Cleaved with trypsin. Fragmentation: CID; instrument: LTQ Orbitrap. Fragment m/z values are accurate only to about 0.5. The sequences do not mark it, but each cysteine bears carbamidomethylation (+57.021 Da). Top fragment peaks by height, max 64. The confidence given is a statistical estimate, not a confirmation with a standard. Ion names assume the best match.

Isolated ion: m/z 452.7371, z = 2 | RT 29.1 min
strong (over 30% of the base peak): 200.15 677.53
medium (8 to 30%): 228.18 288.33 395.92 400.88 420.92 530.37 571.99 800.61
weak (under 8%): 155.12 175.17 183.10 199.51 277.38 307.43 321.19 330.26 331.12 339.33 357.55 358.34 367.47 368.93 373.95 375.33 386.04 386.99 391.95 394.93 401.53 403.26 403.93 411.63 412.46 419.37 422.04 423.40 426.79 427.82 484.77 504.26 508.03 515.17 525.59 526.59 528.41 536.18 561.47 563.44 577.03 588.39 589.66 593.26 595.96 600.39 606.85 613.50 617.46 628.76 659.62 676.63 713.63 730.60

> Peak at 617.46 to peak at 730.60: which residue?
Measured gap 113.14 versus residue mass 113.08: a match to leucine or isoleucine (L/I).

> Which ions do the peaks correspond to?
m/z 677.53: y5
m/z 200.15: a2
m/z 530.37: y4
m/z 395.92: y6^2
m/z 228.18: b2
m/z 288.33: y2
m/z 375.33: b3
m/z 401.53: y3
m/z 730.60: b6
m/z 339.33: y5^2
m/z 617.46: b5
m/z 175.17: y1

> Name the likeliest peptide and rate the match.
NIM[+15.9949]EILR, high

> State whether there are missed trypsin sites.
None present.

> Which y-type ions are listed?
y1, y2, y3, y4, y5 and y6.

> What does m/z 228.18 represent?
You are looking at b2 at m/z 228.18, which corresponds to the first 2 residues (NI), charge 1+.